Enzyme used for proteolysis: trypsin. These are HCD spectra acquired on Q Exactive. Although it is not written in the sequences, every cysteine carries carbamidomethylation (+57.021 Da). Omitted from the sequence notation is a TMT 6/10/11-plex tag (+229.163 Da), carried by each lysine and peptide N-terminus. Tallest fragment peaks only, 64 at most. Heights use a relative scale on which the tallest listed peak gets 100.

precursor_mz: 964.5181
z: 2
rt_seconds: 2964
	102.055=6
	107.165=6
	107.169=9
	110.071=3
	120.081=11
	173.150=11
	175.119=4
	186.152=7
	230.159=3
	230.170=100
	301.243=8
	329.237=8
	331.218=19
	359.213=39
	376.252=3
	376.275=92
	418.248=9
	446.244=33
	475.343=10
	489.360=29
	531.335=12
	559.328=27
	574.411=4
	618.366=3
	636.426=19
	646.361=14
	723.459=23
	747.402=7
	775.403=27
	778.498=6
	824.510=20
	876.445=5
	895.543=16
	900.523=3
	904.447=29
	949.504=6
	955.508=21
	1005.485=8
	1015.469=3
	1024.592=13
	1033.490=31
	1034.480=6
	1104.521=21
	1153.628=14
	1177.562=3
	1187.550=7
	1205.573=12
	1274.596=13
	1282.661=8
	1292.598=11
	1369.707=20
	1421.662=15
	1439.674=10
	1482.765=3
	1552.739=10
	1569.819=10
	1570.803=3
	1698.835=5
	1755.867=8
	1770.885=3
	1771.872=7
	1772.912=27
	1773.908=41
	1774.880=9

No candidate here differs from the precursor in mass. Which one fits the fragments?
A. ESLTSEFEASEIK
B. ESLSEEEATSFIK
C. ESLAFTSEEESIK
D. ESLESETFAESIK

Answer: B
Matched b and y ions per candidate: 12 for A, 22 for B, 10 for C and 15 for D.

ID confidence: 99%
Fragment matches:
230.170,intact tag
376.275,y1
359.213,b1
446.244,b2
1033.490,b7
489.360,y2
904.447,b6
559.328,b3
775.403,b5
723.459,y4
1104.521,b8
955.508,precursor-H2O++
824.510,y5
1369.707,y10
331.218,a1
636.426,y3
895.543,y6
1421.662,b11-H2O
1153.628,y8
646.361,b4
1024.592,y7
1274.596,b10-H2O
1205.573,b9
531.335,a3
120.081,imm. F
1292.598,b10
1569.819,y12
1439.674,b11
418.248,a2
1282.661,y9
102.055,imm. E
876.445,a6
618.366,a4
1015.469,b7-H2O